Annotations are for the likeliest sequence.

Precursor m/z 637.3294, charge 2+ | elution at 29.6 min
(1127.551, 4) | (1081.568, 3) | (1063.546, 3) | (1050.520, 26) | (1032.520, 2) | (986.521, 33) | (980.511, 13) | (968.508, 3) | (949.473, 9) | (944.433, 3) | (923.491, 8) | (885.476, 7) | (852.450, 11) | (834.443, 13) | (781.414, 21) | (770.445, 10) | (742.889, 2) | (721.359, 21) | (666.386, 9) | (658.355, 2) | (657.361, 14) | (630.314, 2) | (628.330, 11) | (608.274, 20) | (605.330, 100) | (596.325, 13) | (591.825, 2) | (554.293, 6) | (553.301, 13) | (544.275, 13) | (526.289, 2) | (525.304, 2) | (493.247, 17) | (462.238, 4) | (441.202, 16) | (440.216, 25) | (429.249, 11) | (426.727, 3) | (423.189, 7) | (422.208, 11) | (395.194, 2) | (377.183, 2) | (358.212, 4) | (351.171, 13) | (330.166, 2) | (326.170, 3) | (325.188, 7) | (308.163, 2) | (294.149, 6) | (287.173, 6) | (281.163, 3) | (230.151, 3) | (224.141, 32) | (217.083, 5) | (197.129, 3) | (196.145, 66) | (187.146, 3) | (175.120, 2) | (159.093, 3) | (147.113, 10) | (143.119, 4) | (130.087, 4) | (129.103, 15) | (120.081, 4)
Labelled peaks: none
Likeliest peptide: unidentified
Neutral mass: 1272.644 Da

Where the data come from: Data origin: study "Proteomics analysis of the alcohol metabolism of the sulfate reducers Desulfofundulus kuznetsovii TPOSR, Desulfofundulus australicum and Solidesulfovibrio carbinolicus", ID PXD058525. Experimental condition: material: cells; genotype: wild type; treatment: electron donor: methanol; dose: 20 mM; medium: sulfate basal medium with cobalt and vitamin B12; time: mid-exponential phase. The enzyme used for digestion was trypsin. The instrument was Orbitrap Exploris 480, and the fragmentation method was HCD.